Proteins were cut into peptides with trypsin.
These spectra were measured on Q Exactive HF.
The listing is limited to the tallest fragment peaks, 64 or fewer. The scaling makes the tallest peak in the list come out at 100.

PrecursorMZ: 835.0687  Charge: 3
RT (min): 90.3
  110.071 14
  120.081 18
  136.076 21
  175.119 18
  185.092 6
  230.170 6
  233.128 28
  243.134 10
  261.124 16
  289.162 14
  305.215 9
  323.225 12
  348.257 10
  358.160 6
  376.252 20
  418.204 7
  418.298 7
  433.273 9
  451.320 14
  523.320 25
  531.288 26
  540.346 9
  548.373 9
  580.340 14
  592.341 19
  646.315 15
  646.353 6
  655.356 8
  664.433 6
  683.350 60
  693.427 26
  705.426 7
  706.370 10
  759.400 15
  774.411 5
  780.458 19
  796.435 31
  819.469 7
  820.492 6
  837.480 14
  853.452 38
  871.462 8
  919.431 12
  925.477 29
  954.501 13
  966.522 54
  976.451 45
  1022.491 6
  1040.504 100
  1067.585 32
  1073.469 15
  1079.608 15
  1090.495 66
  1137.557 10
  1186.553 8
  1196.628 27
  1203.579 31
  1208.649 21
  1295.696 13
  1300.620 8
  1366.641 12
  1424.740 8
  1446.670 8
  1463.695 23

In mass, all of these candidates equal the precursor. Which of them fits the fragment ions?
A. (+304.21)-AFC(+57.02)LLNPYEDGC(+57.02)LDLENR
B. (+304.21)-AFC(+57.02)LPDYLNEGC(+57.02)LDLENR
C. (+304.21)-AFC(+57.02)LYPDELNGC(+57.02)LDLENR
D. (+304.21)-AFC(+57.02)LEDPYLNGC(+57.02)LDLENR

D

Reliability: almost certain
Fragment matches:
* 120.08 = Imm-F
* 136.08 = Imm-Y
* 175.12 = y1
* 233.13 = int PY-CO
* 243.13 = int LE
* 261.12 = int PY
* 289.16 = y2
* 305.22 = whole tag
* 348.26 = a1
* 358.16 = int LED
* 376.25 = b1
* 418.20 = y3
* 523.32 = b2
* 531.29 = y4
* 646.32 = y5
* 655.36 = a3
* 683.35 = b3
* 759.40 = y6
* 796.44 = b4
* 919.43 = y7
* 925.48 = b5
* 976.45 = y8
* 1022.49 = b6-H2O
* 1040.50 = b6
* 1073.47 = y9-NH3
* 1090.50 = y9
* 1137.56 = b7
* 1186.55 = y10-NH3
* 1203.58 = y10
* 1300.62 = b8
* 1366.64 = y11
* 1446.67 = y12-NH3
* 1463.70 = y12